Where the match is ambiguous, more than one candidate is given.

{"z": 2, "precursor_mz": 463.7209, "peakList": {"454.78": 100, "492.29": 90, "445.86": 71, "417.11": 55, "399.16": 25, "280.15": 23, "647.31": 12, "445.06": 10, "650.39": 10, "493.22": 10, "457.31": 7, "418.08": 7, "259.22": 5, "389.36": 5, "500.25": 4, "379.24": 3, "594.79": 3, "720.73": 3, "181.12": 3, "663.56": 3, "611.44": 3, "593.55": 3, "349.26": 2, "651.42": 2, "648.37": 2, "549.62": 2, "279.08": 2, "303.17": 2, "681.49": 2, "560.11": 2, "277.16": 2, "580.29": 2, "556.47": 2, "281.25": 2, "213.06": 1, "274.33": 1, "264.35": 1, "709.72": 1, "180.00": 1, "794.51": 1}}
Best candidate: EM[Oxidation]GTPDVR[Label:13C(6)]
Est. probability: 0.99
Other candidates: none close
Mods: oxidation on M2 and a heavy SILAC label on R8 | Precursor error: +0.2 ppm | Matched intensity: 71% | Stretches of unproven order: G3-T4, P5-D6
Peak annotations:
y1: 181.12
y2: 280.15
y4: 492.29
y6: 650.39
y7^2+: 399.16
b6: 647.31
b2-H2O: 259.22
b4-H2O: 417.11
prec-H2O^2+: 454.78
b4-H2O isotope: 418.08
y4 isotope: 493.22
b6 isotope: 648.37
y6 isotope: 651.42

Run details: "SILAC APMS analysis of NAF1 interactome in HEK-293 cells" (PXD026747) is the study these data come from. The biological material was derived from Homo sapiens. Experimental condition: strain: Flp-In T-REx 293; material: cells; time: 3 h induction. Proteins were proteolysed with trypsin. Instrument of acquisition: LTQ Orbitrap Elite. MS2 resolution: low (0.5 m/z tolerance).